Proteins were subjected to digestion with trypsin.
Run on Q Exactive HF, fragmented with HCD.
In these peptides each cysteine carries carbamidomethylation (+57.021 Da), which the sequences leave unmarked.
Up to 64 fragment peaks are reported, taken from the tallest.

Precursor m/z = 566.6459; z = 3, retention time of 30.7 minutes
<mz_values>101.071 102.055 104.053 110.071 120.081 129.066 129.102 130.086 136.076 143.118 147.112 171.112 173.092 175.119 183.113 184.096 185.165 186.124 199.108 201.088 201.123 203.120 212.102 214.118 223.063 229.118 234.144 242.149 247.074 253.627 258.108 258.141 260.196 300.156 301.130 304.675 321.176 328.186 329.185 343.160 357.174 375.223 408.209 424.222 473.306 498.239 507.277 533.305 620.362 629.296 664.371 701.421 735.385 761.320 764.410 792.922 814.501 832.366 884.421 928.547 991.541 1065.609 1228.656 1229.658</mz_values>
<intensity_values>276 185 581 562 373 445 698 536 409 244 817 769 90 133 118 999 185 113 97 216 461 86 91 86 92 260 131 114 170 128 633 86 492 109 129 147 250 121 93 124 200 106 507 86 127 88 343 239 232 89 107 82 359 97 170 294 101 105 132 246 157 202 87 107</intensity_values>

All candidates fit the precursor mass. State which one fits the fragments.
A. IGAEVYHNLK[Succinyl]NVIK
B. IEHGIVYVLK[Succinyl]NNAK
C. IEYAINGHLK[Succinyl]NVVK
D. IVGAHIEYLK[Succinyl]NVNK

Result: A, IGAEVYHNLK[Succinyl]NVIK. How many b and y ions does each candidate match? 15 for A, 2 for B, 2 for C and 2 for D.

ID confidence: confident, 99%
Fragment matches: 147.112: y1, 260.196: y2, 473.306: y4, 701.421: y5, 814.501: y6, 928.547: y7, 1065.609: y8, 533.305: y8++, 1228.656: y9, 664.371: y10++, 764.410: y12++, 792.922: y13++, 171.112: b2, 242.149: b3, 884.421: b8, 129.102: y1-H2O, 130.086: y1-NH3, 143.118: a2, 258.108: internal GAE, 300.156: internal AEV, 357.174: internal GAEV, 102.055: immonium E, 110.071: immonium H, 136.076: immonium Y, 1229.658: y9 13C